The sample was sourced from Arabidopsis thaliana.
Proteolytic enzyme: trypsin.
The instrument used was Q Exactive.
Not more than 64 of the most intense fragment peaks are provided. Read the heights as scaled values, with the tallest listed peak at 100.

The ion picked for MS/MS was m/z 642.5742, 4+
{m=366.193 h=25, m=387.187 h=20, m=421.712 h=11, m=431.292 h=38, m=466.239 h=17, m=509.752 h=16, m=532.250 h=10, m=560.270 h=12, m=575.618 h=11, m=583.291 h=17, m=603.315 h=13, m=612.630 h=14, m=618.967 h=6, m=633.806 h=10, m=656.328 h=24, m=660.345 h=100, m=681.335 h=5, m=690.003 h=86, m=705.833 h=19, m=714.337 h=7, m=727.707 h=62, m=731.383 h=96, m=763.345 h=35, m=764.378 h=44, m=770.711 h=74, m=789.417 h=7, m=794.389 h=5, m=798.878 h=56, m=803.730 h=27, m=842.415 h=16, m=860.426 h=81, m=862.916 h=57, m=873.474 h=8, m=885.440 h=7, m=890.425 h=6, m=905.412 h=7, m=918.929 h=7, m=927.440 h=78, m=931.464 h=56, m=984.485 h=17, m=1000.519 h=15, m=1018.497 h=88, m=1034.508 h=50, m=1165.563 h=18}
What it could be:
1) GTVEITIEKADGSTFSAEAGGDQRK, probability 99%
Monoisotopic mass: 2566.2511 Da | Mass error: +6.5 ppm | Share of listed intensity explained: 85%
What each peak is: 366.193 (y7++); 387.187 (b4); 421.712 (y8-H2O++); 466.239 (y9++); 509.752 (y10++); 575.618 (y17+++); 583.291 (y11++); 603.315 (y5); 633.806 (y12++); 656.328 (y19+++); 660.345 (y6); 690.003 (y20+++); 705.833 (y14++); 727.707 (y21+++); 731.383 (y7); 763.345 (y15++); 770.711 (y22+++); 798.878 (y16++); 803.730 (y23+++); 842.415 (y8-H2O); 860.426 (y8); 862.916 (y17++); 918.929 (b18++); 927.440 (y18++); 931.464 (y9); 1018.497 (y10); 1034.508 (y20++); 1165.563 (y11)